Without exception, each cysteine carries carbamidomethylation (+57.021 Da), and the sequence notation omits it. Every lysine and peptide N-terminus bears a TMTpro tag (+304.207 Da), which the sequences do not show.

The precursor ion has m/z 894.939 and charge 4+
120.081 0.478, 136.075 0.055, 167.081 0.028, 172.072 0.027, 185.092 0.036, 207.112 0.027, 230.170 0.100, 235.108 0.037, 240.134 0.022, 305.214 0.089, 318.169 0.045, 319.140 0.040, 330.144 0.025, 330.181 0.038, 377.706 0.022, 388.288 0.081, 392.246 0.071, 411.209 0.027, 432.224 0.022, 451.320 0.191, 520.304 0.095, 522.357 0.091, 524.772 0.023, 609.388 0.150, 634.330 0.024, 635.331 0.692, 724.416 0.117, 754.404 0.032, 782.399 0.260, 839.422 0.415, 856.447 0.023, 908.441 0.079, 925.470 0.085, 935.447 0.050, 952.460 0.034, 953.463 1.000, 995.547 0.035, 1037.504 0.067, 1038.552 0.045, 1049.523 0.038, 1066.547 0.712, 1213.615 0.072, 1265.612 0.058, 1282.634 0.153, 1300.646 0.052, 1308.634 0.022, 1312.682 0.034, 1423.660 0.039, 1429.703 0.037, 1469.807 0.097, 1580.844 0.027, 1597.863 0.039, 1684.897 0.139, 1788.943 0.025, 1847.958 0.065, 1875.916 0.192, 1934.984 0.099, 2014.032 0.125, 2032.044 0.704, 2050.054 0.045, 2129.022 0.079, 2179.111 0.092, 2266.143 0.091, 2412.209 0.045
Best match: SQDFGNLFSFPSYSQKS[Phospho]EDDSAK [confident, 98%]
Mods: phosphorylation on S17; Bonds covered: 13 of 22; Organism: Mus musculus
Interpreted peaks: 120.08 -> Imm-F | 136.08 -> Imm-Y | 167.08 -> PS-H2O internal | 172.07 -> GN internal | 185.09 -> PS internal | 207.11 -> FS-CO internal | 235.11 -> FS internal | 305.21 -> whole tag | 319.14 -> FGN internal | 392.25 -> b1 | 432.22 -> FGNL internal | 451.32 -> y1 | 520.30 -> b2 | 522.36 -> y2 | 609.39 -> y3 | 635.33 -> b3 | 724.42 -> y4 | 754.40 -> a4 | 782.40 -> b4 | 839.42 -> b5 | 925.47 -> a6 | 935.45 -> b6-H2O | 953.46 -> b6 | 995.55 -> PSYSQK internal | 1037.50 -> y7-H3PO4 | 1038.55 -> a7 | 1049.52 -> b7-NH3 | 1066.55 -> b7 | 1213.62 -> b8 | 1282.63 -> b9-H2O | 1300.65 -> b9 | 1429.70 -> b10-H2O | 1469.81 -> y8-H3PO4 | 1597.86 -> y9-H3PO4 | 1684.90 -> y10-H3PO4 | 1847.96 -> y11-H3PO4 | 1934.98 -> y12-H3PO4 | 2032.04 -> y13-H3PO4 | 2179.11 -> y14-H3PO4 | 2266.14 -> y15-H3PO4

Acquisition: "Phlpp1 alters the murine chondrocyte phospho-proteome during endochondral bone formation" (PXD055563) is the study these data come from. In terms of species, the sample is from Mus musculus. The sample: material: chondrocytes; extract: phosphopeptide enriched (Fe-NTA); fraction: 09. Protease used: trypsin. The mass spectrometer used for acquisition was Orbitrap Fusion Lumos.